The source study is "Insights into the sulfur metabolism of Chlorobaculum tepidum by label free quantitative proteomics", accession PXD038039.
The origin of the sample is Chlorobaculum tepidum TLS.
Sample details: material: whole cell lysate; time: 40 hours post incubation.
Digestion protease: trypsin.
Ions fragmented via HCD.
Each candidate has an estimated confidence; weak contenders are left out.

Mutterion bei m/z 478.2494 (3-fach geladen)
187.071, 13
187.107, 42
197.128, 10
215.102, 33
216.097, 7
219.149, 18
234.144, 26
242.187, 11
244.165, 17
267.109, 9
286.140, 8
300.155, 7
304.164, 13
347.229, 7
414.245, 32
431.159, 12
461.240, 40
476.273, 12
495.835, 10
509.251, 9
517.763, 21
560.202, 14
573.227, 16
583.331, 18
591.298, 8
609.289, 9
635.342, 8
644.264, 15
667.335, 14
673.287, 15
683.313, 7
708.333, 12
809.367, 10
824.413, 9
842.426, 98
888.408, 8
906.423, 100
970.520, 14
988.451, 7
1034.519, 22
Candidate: VDAIKPAM(+15.99)DELSK [near certain, 99%]
Molecular formula: C61H105N15O22S
Calculated mass: 1431.7279 Da
Share of listed intensity explained: 67%
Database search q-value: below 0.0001
From protein: Chaperone protein DnaK (dnaK, Q8KEP3)
Organism: Chlorobaculum tepidum
Neutral mass: 1431.726 Da
Residues the ladder does not order: A7-M8, S12-K13
Explained peaks: 234.144 y2 | 347.229 y3 | 476.273 y4 | 591.298 y5 | 809.367 y7 | 906.423 y8 | 1034.519 y9 | 517.763 y9(2+) | 667.335 y12(2+) | 215.102 b2 | 286.140 b3 | 842.426 y8-CH4SO | 888.408 y8-H2O | 970.520 y9-CH4SO | 509.251 y9-NH3(2+) | 635.342 y12-CH4SO(2+) | 187.107 a2 | 187.071 internal DA | 242.187 internal IK | 300.155 internal DAI | 431.159 internal PAM(+15.99)D | 560.202 internal PAM(+15.99)DE | 673.287 internal PAM(+15.99)DEL